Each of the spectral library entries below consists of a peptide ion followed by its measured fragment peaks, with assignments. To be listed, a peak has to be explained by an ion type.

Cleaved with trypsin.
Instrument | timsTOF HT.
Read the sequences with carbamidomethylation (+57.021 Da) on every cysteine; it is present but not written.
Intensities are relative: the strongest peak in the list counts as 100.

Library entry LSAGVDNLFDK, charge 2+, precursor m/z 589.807
329.180 5 b4
409.210 16 y3
428.255 12 b5
522.291 15 y4
525.272 12 b6-H2O
636.336 25 y5
640.288 9 b7-NH3
751.363 80 y6
850.435 19 y7
907.452 84 y8
978.489 100 y9
1065.523 41 y10
1178.606 39 p
Probability correct: 99%

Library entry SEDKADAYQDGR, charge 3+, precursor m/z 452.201
232.140 25 y2
347.167 53 y3
359.153 9 b7++
430.194 11 internal DKAD
457.218 8 y4-H2O
458.200 39 y4-NH3
475.228 100 y4
512.240 6 y9++
560.755 12 y10-H2O++
569.765 9 y10++
625.277 8 y11-H2O++
625.771 7 y11-NH3++
638.288 35 y5
646.269 46 b6
689.311 14 a7
709.323 16 y6
717.305 73 b7
807.328 7 y7-NH3
824.351 19 y7
878.376 10 y8-NH3
880.367 7 b8
895.392 24 y8
1267.559 10 y11
Probability correct: 99%

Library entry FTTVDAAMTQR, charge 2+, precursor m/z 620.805
231.110 8 b2-H2O
316.149 11 internal TVD
332.161 30 b3-H2O
350.172 8 b3
404.221 8 y3
535.262 11 y4
564.265 8 b5
606.302 29 y5
677.341 38 y6
792.367 100 y7
891.433 32 y8
974.465 18 y9-H2O
992.483 60 y9
Probability correct: 99%

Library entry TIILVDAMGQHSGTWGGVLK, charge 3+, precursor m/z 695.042
215.141 4 b2
328.187 4 internal LVD
328.224 14 b3
441.307 10 b4
540.379 4 b5
613.825 6 y12++
679.340 4 y13++
708.433 6 b7-H2O
714.859 13 y14++
760.441 3 y7
763.368 6 y15-H2O++
813.404 4 y16-NH3++
817.459 6 y8
878.450 47 y17++
934.992 53 y18++
1226.622 22 y12
1357.677 9 y13
1543.739 58 y15
1642.805 100 y16
1850.956 6 y18-H2O
Probability correct: 99%

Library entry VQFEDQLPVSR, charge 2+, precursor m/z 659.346
228.132 4 b2
375.199 9 b3
441.244 3 y4-NH3
458.272 66 y4
520.205 3 internal QFED
571.358 17 y5
609.801 6 y10++
650.342 7 p-H2O++
650.832 11 p-NH3++
682.384 3 y6-NH3
699.412 17 y6
747.326 7 b6
814.443 36 y7
860.418 10 b7
925.464 4 y8-H2O
943.488 38 y8
1090.550 100 y9
1200.604 23 y10-H2O
1218.621 10 y10
1317.683 32 p
Probability correct: 99%

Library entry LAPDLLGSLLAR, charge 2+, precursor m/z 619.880
284.123 1 internal APD
326.173 10 internal PDL
397.206 3 b4
439.258 6 internal PDLL
472.328 3 y4
510.289 3 b5
518.810 2 y10-H2O++
559.358 6 y5
616.379 48 y6
623.385 3 b6
729.460 21 y7
842.551 19 y8
880.518 2 b9
957.575 6 y9
1036.622 2 y10-H2O
1054.630 100 y10
Probability correct: 99%